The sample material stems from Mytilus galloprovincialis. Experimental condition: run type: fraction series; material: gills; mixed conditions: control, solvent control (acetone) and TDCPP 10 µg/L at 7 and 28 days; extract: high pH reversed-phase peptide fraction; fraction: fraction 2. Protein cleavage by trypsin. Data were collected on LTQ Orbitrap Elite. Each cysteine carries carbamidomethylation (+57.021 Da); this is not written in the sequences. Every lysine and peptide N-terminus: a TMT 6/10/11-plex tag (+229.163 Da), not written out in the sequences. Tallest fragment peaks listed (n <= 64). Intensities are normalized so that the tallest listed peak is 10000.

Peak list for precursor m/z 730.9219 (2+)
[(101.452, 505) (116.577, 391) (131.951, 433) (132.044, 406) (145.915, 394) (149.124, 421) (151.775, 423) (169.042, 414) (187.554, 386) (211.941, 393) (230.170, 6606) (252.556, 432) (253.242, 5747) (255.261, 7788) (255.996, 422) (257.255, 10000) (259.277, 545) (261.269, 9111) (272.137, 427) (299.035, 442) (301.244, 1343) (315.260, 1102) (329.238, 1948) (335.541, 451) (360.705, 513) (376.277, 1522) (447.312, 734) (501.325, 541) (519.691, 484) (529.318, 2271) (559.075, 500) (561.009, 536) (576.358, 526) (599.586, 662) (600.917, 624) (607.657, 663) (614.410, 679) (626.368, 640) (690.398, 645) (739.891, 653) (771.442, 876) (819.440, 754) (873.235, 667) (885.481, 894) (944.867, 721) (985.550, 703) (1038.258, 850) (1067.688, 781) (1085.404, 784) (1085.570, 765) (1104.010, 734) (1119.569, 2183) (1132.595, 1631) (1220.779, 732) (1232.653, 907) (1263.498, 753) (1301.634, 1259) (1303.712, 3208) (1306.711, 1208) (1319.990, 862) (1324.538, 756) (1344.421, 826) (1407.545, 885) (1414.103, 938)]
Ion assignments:
230.170: cleaved tag
301.244: a1
329.238: b1
376.277: y1
447.312: y2
501.325: a3
529.318: b3
576.358: y3
690.398: y4
771.442: b5
819.440: y5
885.481: b6
1085.570: b8
1132.595: y8
Peptide call: VAEIENEAK, 99%
Modifications: only the fixed ones | Theoretical neutral mass: 1459.8288 Da | Error: +0.3 ppm | Cleavages seen: 7 of 8 | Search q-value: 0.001 | Protein: Band 7 domain-containing protein (MGAL_10B070312, A0A8B6CV33) | Taxon: Mytilus galloprovincialis | Precursor neutral mass: 1459.829 Da